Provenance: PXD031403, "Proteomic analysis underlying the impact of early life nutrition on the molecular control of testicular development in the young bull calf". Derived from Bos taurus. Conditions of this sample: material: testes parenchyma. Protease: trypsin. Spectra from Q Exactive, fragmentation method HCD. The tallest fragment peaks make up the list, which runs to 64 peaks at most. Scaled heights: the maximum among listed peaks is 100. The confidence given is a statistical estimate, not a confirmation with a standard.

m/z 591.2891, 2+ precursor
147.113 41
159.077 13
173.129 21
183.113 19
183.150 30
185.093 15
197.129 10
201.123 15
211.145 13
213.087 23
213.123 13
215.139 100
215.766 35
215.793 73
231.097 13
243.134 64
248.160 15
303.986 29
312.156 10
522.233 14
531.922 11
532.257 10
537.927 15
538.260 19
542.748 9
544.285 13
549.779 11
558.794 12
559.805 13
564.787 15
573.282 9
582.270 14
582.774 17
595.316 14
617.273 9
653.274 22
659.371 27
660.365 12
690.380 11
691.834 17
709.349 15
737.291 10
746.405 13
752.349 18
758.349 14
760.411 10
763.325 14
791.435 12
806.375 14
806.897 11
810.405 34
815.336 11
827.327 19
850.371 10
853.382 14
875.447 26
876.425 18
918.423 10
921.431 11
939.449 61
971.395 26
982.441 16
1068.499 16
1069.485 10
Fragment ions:
147.11  y1+
248.16  y2+
595.32  y5+
709.35  y6+
810.41  y7+
939.45  y8+
1068.50  y9+
243.13  b2+
746.41  y7-CH4SO+
875.45  y8-CH4SO+
921.43  y8-H2O+
215.14  a2+
582.77  p-NH3++
Shortlist:
1. LEETNSM[Oxidation]LTK - secure
Monoisotopic mass: 1180.5646 Da
Mass error: -0.8 ppm
Explained intensity: 34%
Backbone bonds with an ion: 7 of 9
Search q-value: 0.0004
Protein: Rho-associated protein kinase 1 (ROCK1, Q8MIT6)
Position in protein: 348-357
Neutral mass: 1180.564 Da
Residues the ladder does not order: S6-L8
Apparently also in the isolation window: VTETVMNGGM[Oxidation]K, charge 2, m/z 591.78; its peaks: b2+ 201.12, y5+ 522.23, y6+ 653.27, y7+ 752.35, y9+ 982.44